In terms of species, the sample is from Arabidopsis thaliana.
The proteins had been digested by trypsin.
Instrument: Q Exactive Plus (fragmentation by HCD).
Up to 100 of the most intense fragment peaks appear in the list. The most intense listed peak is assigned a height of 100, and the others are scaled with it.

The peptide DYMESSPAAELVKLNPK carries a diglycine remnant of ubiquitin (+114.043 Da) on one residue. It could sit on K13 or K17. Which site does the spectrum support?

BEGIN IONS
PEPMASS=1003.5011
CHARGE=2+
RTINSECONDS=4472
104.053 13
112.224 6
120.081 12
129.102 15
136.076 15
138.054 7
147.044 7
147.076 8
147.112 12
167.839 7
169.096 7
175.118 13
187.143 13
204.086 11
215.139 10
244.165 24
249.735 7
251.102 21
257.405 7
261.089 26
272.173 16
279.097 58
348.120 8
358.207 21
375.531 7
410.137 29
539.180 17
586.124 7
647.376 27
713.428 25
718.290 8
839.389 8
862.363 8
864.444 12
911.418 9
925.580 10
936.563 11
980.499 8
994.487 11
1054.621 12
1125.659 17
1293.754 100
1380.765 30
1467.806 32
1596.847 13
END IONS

The modified residue is K13: DYMESSPAAELVK[GG]LNPK. y1 at 147.112 and y2 at 244.165: consistent with K13, not with K17.

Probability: 99%
Peaks accounted for:
- y1, 147.112
- y2, 244.165
- y3, 358.207
- y5, 713.428
- y7, 925.580
- y8, 1054.621
- y9, 1125.659
- y11, 1293.754
- y11^2, 647.376
- y13, 1467.806
- y14, 1596.847
- y15^2, 864.444
- b2, 279.097
- b3, 410.137
- b4, 539.180
- y1-H2O, 129.102
- b2-H2O, 261.089
- a2, 251.102
- p-H2O^2, 994.487
- int(PA), 169.096
- int(MES), 348.120
- imm M, 104.053
- imm Y, 136.076